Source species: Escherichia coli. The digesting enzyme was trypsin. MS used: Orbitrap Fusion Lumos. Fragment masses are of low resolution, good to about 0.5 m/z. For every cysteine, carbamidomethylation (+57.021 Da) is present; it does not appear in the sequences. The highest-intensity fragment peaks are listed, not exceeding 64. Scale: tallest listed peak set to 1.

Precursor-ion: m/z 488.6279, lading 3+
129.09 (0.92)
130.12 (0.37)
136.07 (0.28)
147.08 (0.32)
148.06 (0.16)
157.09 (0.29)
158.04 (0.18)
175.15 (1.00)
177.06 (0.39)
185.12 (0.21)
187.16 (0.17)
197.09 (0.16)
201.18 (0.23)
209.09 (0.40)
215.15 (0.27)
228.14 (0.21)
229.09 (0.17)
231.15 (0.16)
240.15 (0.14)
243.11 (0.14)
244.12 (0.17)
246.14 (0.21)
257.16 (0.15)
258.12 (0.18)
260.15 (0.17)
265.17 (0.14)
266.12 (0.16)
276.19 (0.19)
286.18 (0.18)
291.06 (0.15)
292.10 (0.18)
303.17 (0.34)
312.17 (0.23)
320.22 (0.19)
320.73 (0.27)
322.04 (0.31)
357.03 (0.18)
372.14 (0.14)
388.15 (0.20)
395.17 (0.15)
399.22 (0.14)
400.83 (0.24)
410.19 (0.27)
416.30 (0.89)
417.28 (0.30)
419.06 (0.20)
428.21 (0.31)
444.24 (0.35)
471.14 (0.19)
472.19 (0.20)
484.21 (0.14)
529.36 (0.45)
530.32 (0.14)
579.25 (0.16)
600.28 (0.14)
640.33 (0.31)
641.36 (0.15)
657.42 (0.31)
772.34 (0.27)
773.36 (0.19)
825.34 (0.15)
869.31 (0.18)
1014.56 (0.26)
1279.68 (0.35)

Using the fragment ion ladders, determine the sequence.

The precursor appears at m/z 488.6279 with charge 3+; its neutral mass is 1462.862 Da.

The y ions, taken from the C-terminus, build up from water plus a proton (19.018):
y1 175.15: +156.13 = R
y2 303.17: +128.02 = K/Q
y3 416.30: +113.13 = L/I
y4 529.36: +113.06 = L/I
y5 657.42: +128.06 = K/Q
y6 772.34: +114.92 = D
y8 1014.56: +242.22 = perhaps E + L/I, or K/Q + N (order unknown)
y10 1279.68: +265.12 = perhaps H + K/Q (order unknown)
The whole peptide (MH+) lies 184.19 above the last y ion, matching perhaps A + L/I, or P + S (order unknown)

Beginning at a proton (1.007), read the b ions from the N-terminus:
b2 185.12: +184.11 = perhaps A + L/I, or P + S (order unknown)
b3 322.04: +136.92 = H
b5 579.25: +257.21 = perhaps A + W, or C(+57.02) + P, or E + K/Q, or R + T (order unknown)

From b 322.04, y 1014.56 and the neutral mass: 128.28 = K/Q
From b 579.25, y 1014.56 and the neutral mass: 128.93 = E
From b 579.25, y 772.34 and the neutral mass: 113.29 = L/I

These singly charged ions give only part of the sequence: <184.11>H(K/Q)ELD(K/Q)LL(K/Q)R. L = Leu or Ile.

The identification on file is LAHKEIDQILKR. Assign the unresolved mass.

184.11 Da is LA, whose residues add up to 184.121.
Total: 1462.862 Da calculated, 1462.862 Da from the precursor.

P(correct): 99%
Fragment matches: 175.15 [y1], 416.30 [y3], 529.36 [y4], 209.09 [y3^2+], 1279.68 [y10], 303.17 [y2], 657.42 [y5], 640.33 [y10^2+], 322.04 [b3], 417.28 [y3 iso1], 157.09 [a2 or y1-H2O], 772.34 [y6], 1014.56 [y8], 185.12 [b2], 388.15 [b10^3+], 286.18 [y2-NH3], 579.25 [b5], 395.17 [b7-H2O^2+], 265.17 [y4^2+], 399.22 [y3-NH3], 530.32 [y4 iso1]